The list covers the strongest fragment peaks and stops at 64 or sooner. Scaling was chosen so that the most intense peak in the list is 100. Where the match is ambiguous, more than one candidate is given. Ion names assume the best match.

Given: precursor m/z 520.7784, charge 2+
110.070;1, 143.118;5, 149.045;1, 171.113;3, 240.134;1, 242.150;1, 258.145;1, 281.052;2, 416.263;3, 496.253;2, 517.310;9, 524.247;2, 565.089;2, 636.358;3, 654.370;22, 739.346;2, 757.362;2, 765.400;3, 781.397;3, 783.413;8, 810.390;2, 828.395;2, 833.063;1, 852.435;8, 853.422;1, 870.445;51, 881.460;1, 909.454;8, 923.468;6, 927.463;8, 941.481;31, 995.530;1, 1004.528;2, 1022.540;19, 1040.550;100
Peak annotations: 416.263 -> y3, 517.310 -> y4, 654.370 -> y5, 783.413 -> y6, 870.445 -> y7, 941.481 -> y8, 171.113 -> b2, 258.145 -> b3, 524.247 -> b5, 781.397 -> b7, 909.454 -> b8, 242.150 -> y2-H2O, 636.358 -> y5-H2O, 765.400 -> y6-H2O, 852.435 -> y7-H2O, 853.422 -> y7-NH3, 923.468 -> y8-H2O, 240.134 -> b3-H2O, 143.118 -> a2, 496.253 -> a5, 881.460 -> a8, 1040.550 -> precursor, 110.070 -> imm H
Proposed sequence: VASEHTRQL [confident, 99%]
Mods: none | Theoretical neutral mass: 1039.5411 Da | Explained intensity: 86% | Backbone bonds with an ion: 8 of 8 | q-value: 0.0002 | Protein: Pleckstrin homology domain-containing family G member 6 (PLEKHG6, Q3KR16) | Species: Homo sapiens

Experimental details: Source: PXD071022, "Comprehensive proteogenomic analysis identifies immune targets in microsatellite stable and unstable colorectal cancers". Taxon: Homo sapiens. Sample details: material: primary tumor tissue (colon); clinical group: colorectal adenocarcinoma; extract: HLA class I peptides (W6/32 immunoprecipitation). These peptides were analyzed without prior protease digestion. Recorded on Orbitrap Ascend.